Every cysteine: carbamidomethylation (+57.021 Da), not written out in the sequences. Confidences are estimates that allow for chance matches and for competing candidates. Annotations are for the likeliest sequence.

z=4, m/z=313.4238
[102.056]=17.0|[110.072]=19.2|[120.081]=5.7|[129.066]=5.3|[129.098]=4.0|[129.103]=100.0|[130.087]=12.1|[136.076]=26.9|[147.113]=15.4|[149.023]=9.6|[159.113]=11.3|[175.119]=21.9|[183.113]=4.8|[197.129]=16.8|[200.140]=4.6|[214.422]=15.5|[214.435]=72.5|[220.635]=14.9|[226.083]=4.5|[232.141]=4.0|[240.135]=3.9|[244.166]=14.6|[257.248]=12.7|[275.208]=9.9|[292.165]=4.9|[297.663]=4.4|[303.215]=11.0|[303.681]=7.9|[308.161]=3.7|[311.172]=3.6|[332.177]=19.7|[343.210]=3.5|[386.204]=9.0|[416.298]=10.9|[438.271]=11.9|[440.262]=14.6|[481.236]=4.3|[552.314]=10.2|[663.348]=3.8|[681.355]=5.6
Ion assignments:
imm. E 102.056
y1-H2O 129.103
y1-NH3 130.087
imm. Y 136.076
y1 147.113
b2-NH3 183.113
b2 200.140
y2 275.208
b3-H2O 311.172
y5-H2O²⁺ 332.177
internal KEQ 386.204
y3 438.271
y4 552.314
y5-H2O 663.348
y5 681.355
Possible peptides:
- AKEQIENYKK (near certain, 99%)
PTMs: none
Molecular formula: C55H91N15O18
Monoisotopic mass: 1249.6667 Da
Matched intensity: 46%
Protein: Alpha-(1,6)-fucosyltransferase (FUT8, Q9BYC5)
Location: 93-102
Measured neutral mass: 1249.666 Da
Order not fixed by the main ion series: A1-K2, E3-I5

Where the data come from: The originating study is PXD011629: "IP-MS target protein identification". The sample: material: SDS-PAGE gel band of immunoprecipitate; treatment: immunoprecipitation with monoclonal antibody; extract: antibody pull-down, in-gel digest. enzyme=trypsin. The fragments were produced by HCD.